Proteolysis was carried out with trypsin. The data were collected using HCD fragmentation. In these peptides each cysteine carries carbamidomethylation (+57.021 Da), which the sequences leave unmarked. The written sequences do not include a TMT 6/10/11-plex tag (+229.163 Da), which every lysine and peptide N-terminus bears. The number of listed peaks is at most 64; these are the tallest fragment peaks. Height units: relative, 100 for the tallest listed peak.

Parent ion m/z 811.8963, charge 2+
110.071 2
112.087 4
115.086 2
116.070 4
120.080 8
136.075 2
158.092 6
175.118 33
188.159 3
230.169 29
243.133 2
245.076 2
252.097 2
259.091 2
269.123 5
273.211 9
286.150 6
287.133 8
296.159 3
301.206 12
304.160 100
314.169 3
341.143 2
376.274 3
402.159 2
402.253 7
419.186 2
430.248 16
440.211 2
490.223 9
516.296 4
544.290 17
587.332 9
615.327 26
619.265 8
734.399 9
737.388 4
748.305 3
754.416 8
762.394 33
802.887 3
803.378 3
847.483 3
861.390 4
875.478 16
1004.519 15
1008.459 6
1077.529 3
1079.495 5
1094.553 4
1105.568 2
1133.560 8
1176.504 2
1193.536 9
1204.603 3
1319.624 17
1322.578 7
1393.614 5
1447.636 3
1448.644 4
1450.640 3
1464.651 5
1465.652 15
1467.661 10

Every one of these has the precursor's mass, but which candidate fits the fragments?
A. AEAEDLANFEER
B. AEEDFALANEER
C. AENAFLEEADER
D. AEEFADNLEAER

C = AENAFLEEADER. A count of matched b and y ions gives 7 for A, 7 for B, 21 for C and 7 for D.

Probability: 99%
Marked peaks:
  175.118 y1
  304.160 y2
  419.186 y3
  490.223 y4
  619.265 y5
  748.305 y6
  861.390 y7
  1008.459 y8
  1079.495 y9
  1193.536 y10
  1322.578 y11
  301.206 b1
  430.248 b2
  544.290 b3
  615.327 b4
  762.394 b5
  875.478 b6
  1004.519 b7
  1133.560 b8
  1204.603 b9
  1319.624 b10
  158.092 y1-NH3
  286.150 y2-H2O
  287.133 y2-NH3
  402.159 y3-NH3
  1176.504 y10-NH3
  273.211 a1
  402.253 a2
  516.296 a3
  587.332 a4
  734.399 a5
  847.483 a6
  1105.568 a8
  802.887 precursor-H2O²⁺
  803.378 precursor-NH3²⁺
  243.133 int. LE
  245.076 int. DE
  259.091 int. EE
  112.087 imm(R-NH3)
  120.080 imm(F)
  230.169 tag ion